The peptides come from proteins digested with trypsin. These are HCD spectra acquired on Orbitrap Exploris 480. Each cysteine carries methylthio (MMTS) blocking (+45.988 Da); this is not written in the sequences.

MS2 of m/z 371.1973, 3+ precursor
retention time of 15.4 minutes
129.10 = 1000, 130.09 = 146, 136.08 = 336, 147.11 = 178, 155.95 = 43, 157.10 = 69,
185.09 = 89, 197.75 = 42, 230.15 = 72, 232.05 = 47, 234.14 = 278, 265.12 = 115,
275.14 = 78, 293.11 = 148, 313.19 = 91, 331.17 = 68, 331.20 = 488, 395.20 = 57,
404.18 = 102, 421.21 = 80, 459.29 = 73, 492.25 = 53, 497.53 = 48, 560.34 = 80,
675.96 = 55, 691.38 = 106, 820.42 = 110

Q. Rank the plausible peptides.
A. KYEMTKPSK
Estimated probability: 0.99
Runners-up: n/a

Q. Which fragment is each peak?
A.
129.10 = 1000 [y1-H2O], 130.09 = 146 [y1-NH3], 136.08 = 336 [immonium Y], 147.11 = 178 [y1], 155.95 = 43 [?], 157.10 = 69 [y3-H2O²⁺],
185.09 = 89 [int(PS)], 197.75 = 42 [?], 230.15 = 72 [y4²⁺], 232.05 = 47 [?], 234.14 = 278 [y2], 265.12 = 115 [int(YE-CO)],
275.14 = 78 [b2-NH3], 293.11 = 148 [int(YE)], 313.19 = 91 [y3-H2O], 331.17 = 68 [?], 331.20 = 488 [y3], 395.20 = 57 [?],
404.18 = 102 [b3-NH3], 421.21 = 80 [b3], 459.29 = 73 [y4], 492.25 = 53 [y8²⁺], 497.53 = 48 [?], 560.34 = 80 [y5],
675.96 = 55 [?], 691.38 = 106 [y6], 820.42 = 110 [y7]

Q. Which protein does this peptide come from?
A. Sas10 C-terminal domain-containing protein (Mp_4g18120, A0AAF6BB54), residues 555 to 563; number of other genes with the same peptide: 1.

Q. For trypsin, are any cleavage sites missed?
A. 1 altogether: after K1.